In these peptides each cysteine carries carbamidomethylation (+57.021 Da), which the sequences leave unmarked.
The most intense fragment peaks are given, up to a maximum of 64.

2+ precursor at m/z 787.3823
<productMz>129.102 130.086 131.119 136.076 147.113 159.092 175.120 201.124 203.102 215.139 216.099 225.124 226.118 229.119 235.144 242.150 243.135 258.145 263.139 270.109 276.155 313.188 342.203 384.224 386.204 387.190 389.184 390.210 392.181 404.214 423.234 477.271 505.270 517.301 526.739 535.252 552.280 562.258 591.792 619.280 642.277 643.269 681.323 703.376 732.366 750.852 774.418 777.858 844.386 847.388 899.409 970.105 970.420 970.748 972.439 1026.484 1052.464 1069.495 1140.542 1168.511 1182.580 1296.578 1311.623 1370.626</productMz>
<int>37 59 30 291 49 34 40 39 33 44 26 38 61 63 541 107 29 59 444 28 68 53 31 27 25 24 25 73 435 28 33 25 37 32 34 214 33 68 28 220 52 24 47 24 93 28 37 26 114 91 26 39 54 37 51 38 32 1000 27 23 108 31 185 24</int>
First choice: YVELPQYEETFR
Reliability: 99%
Runners-up: none
Modifications: none | Monoisotopic mass: 1572.7460 Da | Mass error: +2.6 ppm | Share of listed intensity explained: 70% | Bonds covered: 9 of 11 | Source protein: Stromal interaction molecule 1 (STIM1, Q13586) | Position in protein: 144-155 | Protein's organism: Homo sapiens
What each peak is: 136.08 = Imm-Y, 175.12 = y1, 201.12 = int(VE-CO), 215.14 = int(EL-CO), 225.12 = int(EL-H2O), 226.12 = int(PQ), 229.12 = int(VE), 235.14 = a2, 243.14 = int(EL), 263.14 = b2, 342.20 = int(VEL), 389.18 = int(PQY), 392.18 = b3, 423.23 = y3, 477.27 = a4, 505.27 = b4, 526.74 = y8-NH3++, 535.25 = y8++, 552.28 = y4, 591.79 = y9++, 681.32 = y5, 844.39 = y6, 972.44 = y7, 1052.46 = y8-NH3, 1069.50 = y8, 1182.58 = y9, 1311.62 = y10

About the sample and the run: Taxonomy: Homo sapiens. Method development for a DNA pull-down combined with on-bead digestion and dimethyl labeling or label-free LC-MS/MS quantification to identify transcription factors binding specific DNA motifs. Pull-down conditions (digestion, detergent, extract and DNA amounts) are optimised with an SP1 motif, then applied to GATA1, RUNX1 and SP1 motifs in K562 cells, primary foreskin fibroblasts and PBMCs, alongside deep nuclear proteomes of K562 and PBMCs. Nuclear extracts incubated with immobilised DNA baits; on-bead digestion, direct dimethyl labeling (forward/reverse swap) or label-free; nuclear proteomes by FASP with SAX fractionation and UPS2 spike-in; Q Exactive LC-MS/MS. Sample conditions: material: peripheral blood mononuclear cell nuclear extract; treatment: none (nuclear proteome); extract: nuclear extract, FASP digest; method: label-free, SAX fractionation; fraction: SAX pH 3. The spectra were recorded with HCD fragmentation.